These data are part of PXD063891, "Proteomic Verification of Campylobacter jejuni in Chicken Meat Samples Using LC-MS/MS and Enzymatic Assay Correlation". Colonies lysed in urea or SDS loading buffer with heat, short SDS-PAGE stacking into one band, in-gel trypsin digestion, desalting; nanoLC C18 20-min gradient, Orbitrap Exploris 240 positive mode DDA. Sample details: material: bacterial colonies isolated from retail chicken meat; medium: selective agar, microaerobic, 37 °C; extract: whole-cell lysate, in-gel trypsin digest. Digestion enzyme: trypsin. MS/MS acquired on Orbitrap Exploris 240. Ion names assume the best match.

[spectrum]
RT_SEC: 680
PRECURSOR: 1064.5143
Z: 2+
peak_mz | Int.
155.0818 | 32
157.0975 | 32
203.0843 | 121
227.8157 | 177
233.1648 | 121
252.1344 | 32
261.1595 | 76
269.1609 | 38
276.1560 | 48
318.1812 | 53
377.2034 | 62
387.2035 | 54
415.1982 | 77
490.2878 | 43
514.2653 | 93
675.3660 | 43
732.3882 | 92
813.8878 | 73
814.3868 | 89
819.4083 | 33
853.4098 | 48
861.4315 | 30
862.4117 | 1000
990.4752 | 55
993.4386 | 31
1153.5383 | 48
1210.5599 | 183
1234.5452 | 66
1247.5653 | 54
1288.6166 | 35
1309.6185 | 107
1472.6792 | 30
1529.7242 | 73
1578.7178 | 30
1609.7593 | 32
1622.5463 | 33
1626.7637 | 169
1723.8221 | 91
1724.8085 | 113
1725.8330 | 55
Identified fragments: 155.08 PG internal; 157.10 VG internal; 233.16 a2; 252.13 PPG internal; 261.16 b2; 276.16 y2; 318.18 b3; 377.20 y3; 387.20 b4-H2O; 415.20 PPGY internal; 490.29 y4; 514.27 PPGYV internal; 675.37 y6; 732.39 y7; 813.89 y15++; 814.39 y15++ isotope; 819.41 b8; 853.41 y16-H2O++; 861.43 y8; 862.41 y16++; 990.48 y9; 1153.54 y10; 1210.56 y11; 1309.62 y12; 1472.68 y13; 1529.72 y14; 1626.76 y15; 1723.82 y16
ID: LFGSPPGYVGYEEGGQLTEK 99%
Modifications: none | Calculated monoisotopic mass: 2127.0161 Da | Precursor error: -0.9 ppm | Share of listed intensity explained: 79% | Neutral mass: 2127.014 Da | Order taken from the database: L1-F2, G15-Q16, E19-K20